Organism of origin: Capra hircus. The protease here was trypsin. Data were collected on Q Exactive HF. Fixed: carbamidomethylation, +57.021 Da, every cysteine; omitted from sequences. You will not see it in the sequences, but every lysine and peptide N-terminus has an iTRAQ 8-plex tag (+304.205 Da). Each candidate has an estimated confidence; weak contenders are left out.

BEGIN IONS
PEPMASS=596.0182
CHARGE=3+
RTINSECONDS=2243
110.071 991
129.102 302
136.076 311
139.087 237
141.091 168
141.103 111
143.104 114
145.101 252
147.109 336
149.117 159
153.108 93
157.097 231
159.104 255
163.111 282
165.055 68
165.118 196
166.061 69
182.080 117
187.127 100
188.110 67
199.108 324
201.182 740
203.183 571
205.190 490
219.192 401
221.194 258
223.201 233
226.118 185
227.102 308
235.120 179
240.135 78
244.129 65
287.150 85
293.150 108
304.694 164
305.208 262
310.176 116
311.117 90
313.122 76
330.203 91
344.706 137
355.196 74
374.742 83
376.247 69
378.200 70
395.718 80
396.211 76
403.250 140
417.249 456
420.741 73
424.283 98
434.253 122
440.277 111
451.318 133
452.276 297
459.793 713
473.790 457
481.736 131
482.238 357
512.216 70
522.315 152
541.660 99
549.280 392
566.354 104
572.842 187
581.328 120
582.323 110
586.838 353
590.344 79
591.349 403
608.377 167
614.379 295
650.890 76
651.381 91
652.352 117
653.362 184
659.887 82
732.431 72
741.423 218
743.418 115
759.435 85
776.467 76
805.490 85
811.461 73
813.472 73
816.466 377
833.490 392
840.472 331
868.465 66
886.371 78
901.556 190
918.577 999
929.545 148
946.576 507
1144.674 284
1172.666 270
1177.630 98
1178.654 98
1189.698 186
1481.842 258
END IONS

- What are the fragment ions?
  136.076 [Imm-Y], 182.080 [y(1)], 226.118 [internal-PAG], 304.694 [b(2)++], 305.208 [tag ion], 344.706 [b(3)-NH3++], 417.249 [b(5)++], 420.741 [y(4)++], 424.283 [a(1)], 452.276 [b(1)], 473.790 [b(6)++], 522.315 [b(7)++], 581.328 [y(8)-NH3++], 586.838 [b(8)++], 590.344 [parent-NH3+++], 591.349 [b(2)-NH3], 608.377 [b(2)], 614.379 [y(2)], 743.418 [y(3)], 759.435 [b(4)-NH3], 776.467 [b(4)], 805.490 [a(5)], 816.466 [b(5)-NH3], 833.490 [b(5)], 840.472 [y(4)], 918.577 [a(6)], 929.545 [b(6)-NH3], 946.576 [b(6)], 1144.674 [a(8)], 1172.666 [b(8)], 1178.654 [y(8)]

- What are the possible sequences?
  FRPAGLPEKY
P(correct): 99%

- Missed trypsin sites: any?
  Yes, 1; the enzyme did not cut after K9.